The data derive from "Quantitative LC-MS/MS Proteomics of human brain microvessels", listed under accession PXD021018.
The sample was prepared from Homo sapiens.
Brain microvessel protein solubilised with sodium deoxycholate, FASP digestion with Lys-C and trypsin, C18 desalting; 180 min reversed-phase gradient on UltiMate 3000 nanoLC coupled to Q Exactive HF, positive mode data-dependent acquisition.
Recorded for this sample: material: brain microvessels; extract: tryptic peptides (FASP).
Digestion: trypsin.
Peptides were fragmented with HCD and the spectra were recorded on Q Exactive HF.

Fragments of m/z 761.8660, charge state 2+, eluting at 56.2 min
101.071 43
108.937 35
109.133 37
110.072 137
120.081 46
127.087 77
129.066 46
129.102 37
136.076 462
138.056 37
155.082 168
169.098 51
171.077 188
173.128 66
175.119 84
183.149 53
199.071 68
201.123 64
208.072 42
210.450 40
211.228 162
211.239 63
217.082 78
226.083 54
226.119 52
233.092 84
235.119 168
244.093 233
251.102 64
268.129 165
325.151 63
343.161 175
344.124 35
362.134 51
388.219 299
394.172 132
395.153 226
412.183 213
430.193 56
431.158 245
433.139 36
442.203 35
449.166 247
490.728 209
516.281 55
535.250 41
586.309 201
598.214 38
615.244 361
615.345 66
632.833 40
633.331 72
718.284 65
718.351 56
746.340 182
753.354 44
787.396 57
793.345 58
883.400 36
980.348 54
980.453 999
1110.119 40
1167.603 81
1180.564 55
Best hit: QDVSIPHC(cam)PAGWR, 99%
Mods: carbamidomethylation on C8
Chemical formula: C66H99N21O19S
Intensity explained: 38%
Protein's organism: Homo sapiens
Measured neutral mass: 1521.717 Da
Specificity: one end was not made by the enzyme
Order taken from the database: Q1-D2, P9-W12
Explained peaks: 980.453 is y8, 244.093 is b2, 412.183 is b4-H2O, 490.728 is y8(2+), 586.309 is y5, 746.340 is y6, 343.161 is b3, 110.072 is imm H, 175.119 is y1, 325.151 is b3-H2O, 430.193 is b4, 1180.564 is y10, 226.083 is b2-H2O, 226.119 is int. PAG, 753.354 is precursor-NH3(2+), 101.071 is a1, 883.400 is y7, 442.203 is y7(2+)